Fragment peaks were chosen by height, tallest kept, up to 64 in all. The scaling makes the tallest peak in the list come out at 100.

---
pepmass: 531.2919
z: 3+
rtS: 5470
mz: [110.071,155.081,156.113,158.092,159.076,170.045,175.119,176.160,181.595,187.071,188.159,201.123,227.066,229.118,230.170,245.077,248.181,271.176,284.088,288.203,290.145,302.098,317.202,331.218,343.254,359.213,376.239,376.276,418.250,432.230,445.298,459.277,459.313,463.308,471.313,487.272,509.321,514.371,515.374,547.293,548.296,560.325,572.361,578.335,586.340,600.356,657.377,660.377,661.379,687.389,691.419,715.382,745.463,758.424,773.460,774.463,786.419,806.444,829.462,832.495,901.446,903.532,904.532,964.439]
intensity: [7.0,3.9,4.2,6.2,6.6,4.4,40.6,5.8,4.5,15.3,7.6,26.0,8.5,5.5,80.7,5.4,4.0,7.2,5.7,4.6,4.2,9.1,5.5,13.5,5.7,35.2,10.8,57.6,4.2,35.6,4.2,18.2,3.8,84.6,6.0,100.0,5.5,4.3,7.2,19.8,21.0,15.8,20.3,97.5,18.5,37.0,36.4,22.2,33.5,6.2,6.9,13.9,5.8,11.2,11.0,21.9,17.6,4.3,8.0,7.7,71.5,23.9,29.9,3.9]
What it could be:
  (tmt)-EQLGEDIDSK(tmt)	99%
Modifications: a TMT 6/10/11-plex tag on the N-terminus and a TMT 6/10/11-plex tag on K10 | Formula: C62[13C]8H116N14[15N]2O25 | Bonds covered: 9 of 9 | Species: Sus scrofa | Residues whose order the peaks leave open: none
Peak labels:
- internal GE-CO, 159.076
- internal GE, 187.071
- internal DI-CO, 201.123
- internal ED-H2O, 227.066
- internal DI, 229.118
- cleaved tag, 230.170
- internal ED, 245.077
- internal GED-H2O, 284.088
- internal GED, 302.098
- a1, 331.218
- b1, 359.213
- y1, 376.276
- y2-H2O, 445.298
- a2, 459.277
- y2, 463.308
- b2, 487.272
- y3-H2O, 560.325
- a3, 572.361
- y3, 578.335
- b3, 600.356
- b4, 657.377
- y4, 691.419
- a5, 758.424
- b5, 786.419
- y5, 806.444
- b6, 901.446

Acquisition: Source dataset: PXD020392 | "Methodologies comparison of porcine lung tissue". Organism of origin: Sus scrofa domesticus. Lung proteins extracted by boiling in SDS/NP-40 lysis buffer, BCA and in-gel quantitation, TMT 11-plex labelling, peptide fractionation, Orbitrap LC-MS with MS2, SPS-MS3 or RTS-MS3 acquisition. Sample details: material: lung tissue; tmt mix: control and hydrogen sulfide inhalation lung samples; fraction: fraction 4. Proteolysis: trypsin. MS instrument: Orbitrap Fusion Lumos | fragmentation: HCD.